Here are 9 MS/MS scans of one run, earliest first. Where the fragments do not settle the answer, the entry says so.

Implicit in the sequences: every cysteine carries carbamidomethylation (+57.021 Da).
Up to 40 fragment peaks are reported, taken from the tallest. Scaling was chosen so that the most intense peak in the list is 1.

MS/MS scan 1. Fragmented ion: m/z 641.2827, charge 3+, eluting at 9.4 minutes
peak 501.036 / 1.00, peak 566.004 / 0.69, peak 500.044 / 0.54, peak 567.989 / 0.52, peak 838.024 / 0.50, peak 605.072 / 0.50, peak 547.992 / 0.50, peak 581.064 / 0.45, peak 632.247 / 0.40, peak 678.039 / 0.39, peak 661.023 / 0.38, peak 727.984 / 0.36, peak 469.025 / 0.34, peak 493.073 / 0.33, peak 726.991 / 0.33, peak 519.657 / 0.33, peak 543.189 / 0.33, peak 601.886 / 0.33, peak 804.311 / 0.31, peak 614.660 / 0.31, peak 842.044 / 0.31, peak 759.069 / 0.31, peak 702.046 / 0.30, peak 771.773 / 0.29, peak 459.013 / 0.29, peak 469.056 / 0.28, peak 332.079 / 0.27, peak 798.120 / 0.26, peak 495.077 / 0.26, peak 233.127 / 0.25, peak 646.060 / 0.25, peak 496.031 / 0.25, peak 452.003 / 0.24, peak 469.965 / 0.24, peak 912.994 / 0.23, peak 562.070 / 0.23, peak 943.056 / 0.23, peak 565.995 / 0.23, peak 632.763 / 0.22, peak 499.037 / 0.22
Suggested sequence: no confident match
Measured neutral mass: 1920.826 Da

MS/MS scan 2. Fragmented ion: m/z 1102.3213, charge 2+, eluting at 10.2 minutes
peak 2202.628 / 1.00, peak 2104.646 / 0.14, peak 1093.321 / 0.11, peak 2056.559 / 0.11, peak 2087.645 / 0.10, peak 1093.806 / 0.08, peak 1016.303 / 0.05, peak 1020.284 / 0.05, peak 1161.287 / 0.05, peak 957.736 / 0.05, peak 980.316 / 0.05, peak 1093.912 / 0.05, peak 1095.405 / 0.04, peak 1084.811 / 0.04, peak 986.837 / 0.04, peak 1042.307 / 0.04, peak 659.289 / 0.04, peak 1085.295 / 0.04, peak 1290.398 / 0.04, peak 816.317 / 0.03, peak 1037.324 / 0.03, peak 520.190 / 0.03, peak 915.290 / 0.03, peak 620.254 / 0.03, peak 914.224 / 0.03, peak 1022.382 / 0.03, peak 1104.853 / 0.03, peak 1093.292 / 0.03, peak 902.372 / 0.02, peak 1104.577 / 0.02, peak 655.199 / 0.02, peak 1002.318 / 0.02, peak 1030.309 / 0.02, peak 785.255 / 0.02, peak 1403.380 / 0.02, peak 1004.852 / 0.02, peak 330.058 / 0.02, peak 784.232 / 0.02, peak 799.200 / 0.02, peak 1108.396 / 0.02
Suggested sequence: unassigned
Measured neutral mass: 2202.628 Da

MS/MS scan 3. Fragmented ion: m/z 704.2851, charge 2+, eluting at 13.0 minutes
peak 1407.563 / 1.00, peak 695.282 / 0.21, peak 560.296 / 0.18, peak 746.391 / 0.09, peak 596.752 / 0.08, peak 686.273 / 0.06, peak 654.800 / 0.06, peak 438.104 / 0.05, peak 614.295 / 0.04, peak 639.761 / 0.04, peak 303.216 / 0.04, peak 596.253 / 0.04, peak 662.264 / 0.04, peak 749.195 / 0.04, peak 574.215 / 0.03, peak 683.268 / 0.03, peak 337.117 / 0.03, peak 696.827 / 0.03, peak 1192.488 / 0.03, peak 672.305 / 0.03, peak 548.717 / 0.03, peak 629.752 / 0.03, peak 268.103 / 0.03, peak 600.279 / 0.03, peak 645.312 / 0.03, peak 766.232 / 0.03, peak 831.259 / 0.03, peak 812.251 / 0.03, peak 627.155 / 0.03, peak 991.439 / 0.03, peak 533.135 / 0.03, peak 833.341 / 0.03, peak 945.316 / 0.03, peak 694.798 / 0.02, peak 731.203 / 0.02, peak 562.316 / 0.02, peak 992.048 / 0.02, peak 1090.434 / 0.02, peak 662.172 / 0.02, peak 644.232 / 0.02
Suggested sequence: ESSDY(+79.97)SVPCKR 98%
Modified residues: phosphorylation on Y5
Calculated mass: 1406.5537 Da
Bonds covered: 7 of 10
Measured neutral mass: 1406.556 Da
Fragment matches:
- 1407.563: prec
- 695.282: prec-H2O++
- 560.296: y4
- 746.391: y6
- 639.761: y10++
- 303.216: y2
- 596.253: y9++
- 749.195: b6
- 945.316: b8
- 731.203: b6-H2O
- 662.172: b5

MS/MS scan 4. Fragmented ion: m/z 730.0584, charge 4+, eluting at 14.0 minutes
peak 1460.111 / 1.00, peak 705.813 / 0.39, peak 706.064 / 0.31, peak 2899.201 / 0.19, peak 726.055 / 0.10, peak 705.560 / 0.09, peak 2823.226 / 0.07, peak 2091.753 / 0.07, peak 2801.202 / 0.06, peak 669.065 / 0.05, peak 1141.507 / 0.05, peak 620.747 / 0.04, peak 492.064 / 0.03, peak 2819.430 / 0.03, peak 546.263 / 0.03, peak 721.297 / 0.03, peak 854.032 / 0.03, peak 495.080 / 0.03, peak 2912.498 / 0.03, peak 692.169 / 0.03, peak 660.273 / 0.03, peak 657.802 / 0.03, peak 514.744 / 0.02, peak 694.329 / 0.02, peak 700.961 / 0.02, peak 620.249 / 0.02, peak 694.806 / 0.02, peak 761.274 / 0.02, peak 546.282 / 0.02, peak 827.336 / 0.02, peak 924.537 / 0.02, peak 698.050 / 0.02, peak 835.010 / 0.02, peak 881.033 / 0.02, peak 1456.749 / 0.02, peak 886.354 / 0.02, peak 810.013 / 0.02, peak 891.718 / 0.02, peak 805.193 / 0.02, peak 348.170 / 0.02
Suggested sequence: no peptide assigned
Measured neutral mass: 2916.204 Da

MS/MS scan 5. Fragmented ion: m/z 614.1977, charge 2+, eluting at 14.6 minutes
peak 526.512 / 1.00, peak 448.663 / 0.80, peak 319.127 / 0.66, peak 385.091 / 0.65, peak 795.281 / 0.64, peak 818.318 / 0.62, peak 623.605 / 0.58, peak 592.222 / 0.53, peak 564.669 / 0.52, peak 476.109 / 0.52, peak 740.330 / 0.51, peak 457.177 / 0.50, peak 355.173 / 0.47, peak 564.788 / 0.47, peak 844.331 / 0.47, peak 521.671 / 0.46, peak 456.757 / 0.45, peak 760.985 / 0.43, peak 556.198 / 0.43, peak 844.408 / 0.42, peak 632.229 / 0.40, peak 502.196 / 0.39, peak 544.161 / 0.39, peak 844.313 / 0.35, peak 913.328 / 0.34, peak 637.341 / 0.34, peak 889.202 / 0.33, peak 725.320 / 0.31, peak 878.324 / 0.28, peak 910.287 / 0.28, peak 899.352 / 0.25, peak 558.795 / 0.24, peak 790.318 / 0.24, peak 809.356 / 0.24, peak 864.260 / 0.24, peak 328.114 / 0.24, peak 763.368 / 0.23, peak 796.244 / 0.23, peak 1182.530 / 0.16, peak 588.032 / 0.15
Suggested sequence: TDS(+79.97)PDMHEDT 85%; or another sequence or form 15%
Modified residues: phosphorylation on S3
Calculated mass: 1226.3799 Da
Bonds covered: 3 of 9
Measured neutral mass: 1226.381 Da
Fragment matches:
- 457.177: y8-H3PO4++
- 632.229: y5
- 844.313: y7
- 913.328: y8-H3PO4
- 864.260: b7

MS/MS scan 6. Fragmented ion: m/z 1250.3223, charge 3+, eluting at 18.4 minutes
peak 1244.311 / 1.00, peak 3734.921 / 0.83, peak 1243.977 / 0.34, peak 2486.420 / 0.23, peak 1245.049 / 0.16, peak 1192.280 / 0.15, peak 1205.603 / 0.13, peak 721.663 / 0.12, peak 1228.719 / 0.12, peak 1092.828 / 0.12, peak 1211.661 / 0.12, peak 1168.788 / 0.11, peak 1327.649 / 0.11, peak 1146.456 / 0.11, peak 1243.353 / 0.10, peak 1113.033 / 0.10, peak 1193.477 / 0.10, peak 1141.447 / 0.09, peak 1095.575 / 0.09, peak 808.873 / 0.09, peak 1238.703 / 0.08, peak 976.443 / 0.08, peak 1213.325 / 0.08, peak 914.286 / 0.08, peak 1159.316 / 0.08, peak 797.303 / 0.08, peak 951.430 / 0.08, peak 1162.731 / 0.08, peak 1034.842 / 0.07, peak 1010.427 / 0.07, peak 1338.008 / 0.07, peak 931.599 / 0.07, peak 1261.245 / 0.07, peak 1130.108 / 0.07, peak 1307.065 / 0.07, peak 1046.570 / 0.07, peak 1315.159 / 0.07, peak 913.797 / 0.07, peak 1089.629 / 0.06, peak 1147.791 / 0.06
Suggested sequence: no reliable match
Measured neutral mass: 3747.945 Da

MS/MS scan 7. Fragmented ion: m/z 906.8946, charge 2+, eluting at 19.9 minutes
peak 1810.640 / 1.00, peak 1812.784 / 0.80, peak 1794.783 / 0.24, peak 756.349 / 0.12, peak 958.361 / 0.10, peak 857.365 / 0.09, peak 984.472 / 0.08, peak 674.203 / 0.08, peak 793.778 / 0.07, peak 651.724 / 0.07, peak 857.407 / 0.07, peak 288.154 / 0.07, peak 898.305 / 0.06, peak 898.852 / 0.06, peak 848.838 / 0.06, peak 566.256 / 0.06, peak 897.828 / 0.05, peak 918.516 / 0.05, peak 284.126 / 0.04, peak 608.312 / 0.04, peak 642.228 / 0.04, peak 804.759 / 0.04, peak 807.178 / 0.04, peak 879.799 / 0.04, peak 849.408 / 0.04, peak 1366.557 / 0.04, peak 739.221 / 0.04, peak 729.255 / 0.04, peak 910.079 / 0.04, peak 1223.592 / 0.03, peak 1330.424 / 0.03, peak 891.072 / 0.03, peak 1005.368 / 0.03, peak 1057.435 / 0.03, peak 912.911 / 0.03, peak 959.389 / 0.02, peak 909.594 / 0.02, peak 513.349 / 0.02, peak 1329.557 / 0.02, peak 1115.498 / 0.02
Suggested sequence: GPEVTSQGVQTSS(+79.97)PACK 85%; or another sequence or form 15%
Modified residues: phosphorylation on S13
Calculated mass: 1811.7761 Da
Bonds covered: 6 of 16
Measured neutral mass: 1811.775 Da
Fragment matches:
- 1812.784: prec
- 756.349: b8
- 958.361: y8
- 284.126: b3
- 642.228: y5
- 729.255: y6
- 1057.435: y9
- 1329.557: y12

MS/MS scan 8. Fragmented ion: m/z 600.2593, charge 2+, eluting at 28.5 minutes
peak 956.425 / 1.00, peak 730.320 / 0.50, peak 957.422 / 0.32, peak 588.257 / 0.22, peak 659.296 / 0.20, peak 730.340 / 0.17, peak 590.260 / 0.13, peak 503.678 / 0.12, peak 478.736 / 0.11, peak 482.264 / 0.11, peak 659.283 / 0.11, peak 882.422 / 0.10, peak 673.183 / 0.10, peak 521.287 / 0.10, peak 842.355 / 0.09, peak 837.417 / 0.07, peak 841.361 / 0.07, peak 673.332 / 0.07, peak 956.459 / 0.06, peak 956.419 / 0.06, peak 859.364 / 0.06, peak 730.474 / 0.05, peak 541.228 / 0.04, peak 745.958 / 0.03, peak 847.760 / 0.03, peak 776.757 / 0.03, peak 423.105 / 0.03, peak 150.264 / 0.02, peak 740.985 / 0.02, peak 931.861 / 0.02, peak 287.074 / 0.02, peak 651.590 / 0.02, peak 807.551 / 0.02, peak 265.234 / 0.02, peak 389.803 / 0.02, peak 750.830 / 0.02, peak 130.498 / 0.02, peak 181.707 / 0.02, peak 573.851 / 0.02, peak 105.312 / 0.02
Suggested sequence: unassigned
Measured neutral mass: 1198.504 Da

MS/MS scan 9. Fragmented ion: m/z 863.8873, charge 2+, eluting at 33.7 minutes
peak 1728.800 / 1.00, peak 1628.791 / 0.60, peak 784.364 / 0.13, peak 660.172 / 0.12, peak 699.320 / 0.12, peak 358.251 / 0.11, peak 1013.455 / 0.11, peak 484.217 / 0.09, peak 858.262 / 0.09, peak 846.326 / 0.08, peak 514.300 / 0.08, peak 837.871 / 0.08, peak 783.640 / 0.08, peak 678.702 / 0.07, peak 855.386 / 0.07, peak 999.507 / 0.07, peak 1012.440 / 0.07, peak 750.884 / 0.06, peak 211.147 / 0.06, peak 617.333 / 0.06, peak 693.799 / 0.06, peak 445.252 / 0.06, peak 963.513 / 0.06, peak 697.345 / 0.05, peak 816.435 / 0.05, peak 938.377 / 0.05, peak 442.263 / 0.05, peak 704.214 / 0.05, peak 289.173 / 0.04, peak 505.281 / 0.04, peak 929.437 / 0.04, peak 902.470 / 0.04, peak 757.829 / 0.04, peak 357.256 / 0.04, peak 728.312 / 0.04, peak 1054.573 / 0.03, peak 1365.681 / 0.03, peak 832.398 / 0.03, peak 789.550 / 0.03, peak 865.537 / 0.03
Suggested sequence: unassigned
Measured neutral mass: 1725.760 Da

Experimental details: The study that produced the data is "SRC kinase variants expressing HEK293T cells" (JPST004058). The sample originates from Homo sapiens. Experimental condition: strain: HEK293T; material: cell lysate; extract: TiO2 phosphopeptide enrichment. Digestion: trypsin.